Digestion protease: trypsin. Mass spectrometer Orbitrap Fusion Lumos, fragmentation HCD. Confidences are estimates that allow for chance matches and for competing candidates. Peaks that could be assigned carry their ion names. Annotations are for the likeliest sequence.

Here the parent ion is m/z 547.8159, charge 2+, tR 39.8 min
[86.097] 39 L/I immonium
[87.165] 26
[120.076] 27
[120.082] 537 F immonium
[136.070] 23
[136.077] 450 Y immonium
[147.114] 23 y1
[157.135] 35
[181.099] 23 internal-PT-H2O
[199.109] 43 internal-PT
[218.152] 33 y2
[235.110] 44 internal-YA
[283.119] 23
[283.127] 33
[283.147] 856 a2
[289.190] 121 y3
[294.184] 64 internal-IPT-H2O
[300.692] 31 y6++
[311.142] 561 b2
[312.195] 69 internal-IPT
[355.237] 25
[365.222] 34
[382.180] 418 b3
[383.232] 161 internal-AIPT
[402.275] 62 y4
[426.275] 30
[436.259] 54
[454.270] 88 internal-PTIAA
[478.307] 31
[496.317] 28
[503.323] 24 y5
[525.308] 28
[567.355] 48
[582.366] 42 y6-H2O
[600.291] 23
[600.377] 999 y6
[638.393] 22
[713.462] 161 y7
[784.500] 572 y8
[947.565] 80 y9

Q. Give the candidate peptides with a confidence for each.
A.
1. FYAIPTIAAK [secure]

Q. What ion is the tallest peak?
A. m/z 600.377 = y6; the last 6 residues (PTIAAK), charge 1+.